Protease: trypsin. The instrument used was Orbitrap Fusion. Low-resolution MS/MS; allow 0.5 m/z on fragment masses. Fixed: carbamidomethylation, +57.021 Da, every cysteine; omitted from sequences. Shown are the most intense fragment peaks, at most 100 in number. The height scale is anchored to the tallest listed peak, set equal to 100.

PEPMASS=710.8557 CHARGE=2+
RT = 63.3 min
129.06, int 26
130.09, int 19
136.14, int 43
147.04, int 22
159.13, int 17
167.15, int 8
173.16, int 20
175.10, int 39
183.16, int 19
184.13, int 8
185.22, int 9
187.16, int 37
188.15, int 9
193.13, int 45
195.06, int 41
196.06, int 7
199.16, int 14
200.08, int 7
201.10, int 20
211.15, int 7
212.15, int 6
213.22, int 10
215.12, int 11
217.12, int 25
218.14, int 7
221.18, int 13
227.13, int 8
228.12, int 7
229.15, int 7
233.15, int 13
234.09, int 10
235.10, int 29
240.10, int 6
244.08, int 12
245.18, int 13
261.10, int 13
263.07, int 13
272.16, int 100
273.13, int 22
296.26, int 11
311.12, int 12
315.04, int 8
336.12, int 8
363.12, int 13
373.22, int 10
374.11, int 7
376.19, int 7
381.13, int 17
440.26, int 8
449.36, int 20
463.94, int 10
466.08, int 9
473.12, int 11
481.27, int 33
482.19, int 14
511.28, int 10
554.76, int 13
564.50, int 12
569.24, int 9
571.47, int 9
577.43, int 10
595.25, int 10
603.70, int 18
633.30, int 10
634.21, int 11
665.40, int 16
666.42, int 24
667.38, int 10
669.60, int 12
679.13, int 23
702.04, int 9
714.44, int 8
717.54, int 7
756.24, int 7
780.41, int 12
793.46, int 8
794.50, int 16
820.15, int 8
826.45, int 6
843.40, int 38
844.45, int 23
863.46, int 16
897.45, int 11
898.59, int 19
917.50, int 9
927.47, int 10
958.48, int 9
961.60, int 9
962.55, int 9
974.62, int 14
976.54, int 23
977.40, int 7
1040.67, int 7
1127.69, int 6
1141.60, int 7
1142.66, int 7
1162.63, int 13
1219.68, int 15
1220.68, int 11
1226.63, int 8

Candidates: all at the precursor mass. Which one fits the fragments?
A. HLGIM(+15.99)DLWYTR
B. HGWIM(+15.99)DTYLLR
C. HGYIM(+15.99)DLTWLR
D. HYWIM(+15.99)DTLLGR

Selected: B, HGWIM(+15.99)DTYLLR. Matched ions (b and y): 1 for A, 11 for B, 3 for C and 4 for D.

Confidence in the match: 0.99
Matched peaks: 175.10: y1; 564.50: y4; 665.40: y5; 780.41: y6; 927.47: y7; 1040.67: y8; 1226.63: y9; 195.06: b2; 381.13: b3; 756.24: b6; 363.12: b3-H2O; 167.15: a2; 702.04: precursor-H2O²⁺; 136.14: immonium Y; 159.13: immonium W